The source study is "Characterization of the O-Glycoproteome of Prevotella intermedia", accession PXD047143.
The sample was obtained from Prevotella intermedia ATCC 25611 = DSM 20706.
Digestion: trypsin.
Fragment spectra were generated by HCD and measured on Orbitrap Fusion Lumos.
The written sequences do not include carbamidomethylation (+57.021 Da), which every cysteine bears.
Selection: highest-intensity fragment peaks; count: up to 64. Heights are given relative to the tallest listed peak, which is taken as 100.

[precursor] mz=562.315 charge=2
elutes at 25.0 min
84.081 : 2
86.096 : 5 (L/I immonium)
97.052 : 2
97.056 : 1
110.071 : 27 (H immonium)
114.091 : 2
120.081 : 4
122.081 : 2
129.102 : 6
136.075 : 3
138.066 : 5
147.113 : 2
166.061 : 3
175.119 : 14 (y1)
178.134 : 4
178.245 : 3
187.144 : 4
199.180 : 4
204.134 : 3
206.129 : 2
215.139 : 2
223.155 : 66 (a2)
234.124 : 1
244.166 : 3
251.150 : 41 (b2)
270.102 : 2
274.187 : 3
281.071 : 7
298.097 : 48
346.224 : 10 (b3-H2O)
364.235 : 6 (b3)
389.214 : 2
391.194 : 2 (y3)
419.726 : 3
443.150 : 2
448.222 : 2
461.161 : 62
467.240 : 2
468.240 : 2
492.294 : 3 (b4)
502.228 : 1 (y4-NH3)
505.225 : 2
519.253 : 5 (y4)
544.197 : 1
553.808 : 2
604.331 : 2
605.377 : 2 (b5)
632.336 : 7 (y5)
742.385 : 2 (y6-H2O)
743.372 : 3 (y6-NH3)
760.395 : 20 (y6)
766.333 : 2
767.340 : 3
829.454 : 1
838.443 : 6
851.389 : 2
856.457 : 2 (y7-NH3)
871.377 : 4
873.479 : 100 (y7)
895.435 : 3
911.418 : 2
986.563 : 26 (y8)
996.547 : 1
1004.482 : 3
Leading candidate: HIIQIQTDR
Estimated confidence: firm, 99%
Share of listed intensity explained: 60% | Backbone bonds with an ion: 7 of 8